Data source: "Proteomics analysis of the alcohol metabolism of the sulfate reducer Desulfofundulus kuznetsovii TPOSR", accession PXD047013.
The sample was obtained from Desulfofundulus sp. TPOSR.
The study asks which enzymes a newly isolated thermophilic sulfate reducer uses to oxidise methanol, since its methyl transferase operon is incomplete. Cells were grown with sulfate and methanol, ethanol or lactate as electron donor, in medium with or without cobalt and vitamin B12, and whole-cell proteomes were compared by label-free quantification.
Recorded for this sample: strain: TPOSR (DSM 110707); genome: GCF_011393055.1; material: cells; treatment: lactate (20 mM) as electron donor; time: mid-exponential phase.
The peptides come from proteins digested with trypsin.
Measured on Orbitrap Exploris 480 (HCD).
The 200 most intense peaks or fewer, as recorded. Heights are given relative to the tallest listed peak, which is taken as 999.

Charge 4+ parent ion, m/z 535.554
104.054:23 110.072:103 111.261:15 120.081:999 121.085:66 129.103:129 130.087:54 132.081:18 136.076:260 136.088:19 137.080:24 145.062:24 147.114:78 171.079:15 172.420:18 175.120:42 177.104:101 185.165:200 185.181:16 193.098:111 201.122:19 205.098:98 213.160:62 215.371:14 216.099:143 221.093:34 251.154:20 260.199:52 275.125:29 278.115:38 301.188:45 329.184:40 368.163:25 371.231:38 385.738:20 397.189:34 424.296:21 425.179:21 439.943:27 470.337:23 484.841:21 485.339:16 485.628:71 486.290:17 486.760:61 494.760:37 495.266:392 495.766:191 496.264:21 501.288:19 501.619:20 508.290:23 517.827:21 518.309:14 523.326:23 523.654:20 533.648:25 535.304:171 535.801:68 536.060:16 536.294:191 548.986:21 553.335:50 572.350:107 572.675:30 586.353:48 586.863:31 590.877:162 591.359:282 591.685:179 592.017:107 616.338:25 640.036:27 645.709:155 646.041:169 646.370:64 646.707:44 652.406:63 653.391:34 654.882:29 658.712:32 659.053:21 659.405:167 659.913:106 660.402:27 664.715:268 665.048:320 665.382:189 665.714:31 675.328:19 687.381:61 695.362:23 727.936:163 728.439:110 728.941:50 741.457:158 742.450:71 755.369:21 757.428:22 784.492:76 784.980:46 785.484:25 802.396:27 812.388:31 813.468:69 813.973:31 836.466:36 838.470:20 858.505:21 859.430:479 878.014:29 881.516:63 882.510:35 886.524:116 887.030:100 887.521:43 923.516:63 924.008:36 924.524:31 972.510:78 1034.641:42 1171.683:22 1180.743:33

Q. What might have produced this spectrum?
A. FGYGFIHHPDRLTKPLIK
Reliability: 0.99
Other possibilities: none found

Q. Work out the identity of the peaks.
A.
- 147.114: y1
- 260.199: y2
- 470.337: y4
- 484.841: y8²⁺
- 1180.743: y10
- 590.877: y10²⁺
- 659.405: y11²⁺
- 439.943: y11³⁺
- 727.936: y12²⁺
- 485.628: y12³⁺
- 523.326: y13³⁺
- 572.350: y14³⁺
- 886.524: y15²⁺
- 591.359: y15³⁺
- 645.709: y16³⁺
- 664.715: y17³⁺
- 205.098: b2
- 368.163: b3
- 425.179: b4
- 129.103: y1-H2O
- 130.087: y1-NH3
- 878.014: y15-NH3²⁺
- 177.104: a2
- 397.189: a4
- 193.098: int GY-CO
- 221.093: int GY
- 251.154: int IH
- 275.125: int HH
- 278.115: int GYG
- 110.072: imm. H
- 120.081: imm. F
- 136.076: imm. Y
- 121.085: imm. F+i
- 137.080: imm. Y+i
- 485.339: y8²⁺+i
- 646.041: y16³⁺+i
- 646.370: y16³⁺+2i
- 646.707: y16³⁺+3i
- 659.913: y11²⁺+i
- 665.048: y17³⁺+i
- 665.382: y17³⁺+2i
- 665.714: y17³⁺+3i
- 728.439: y12²⁺+i
- 728.941: y12²⁺+2i
- 887.030: y15²⁺+i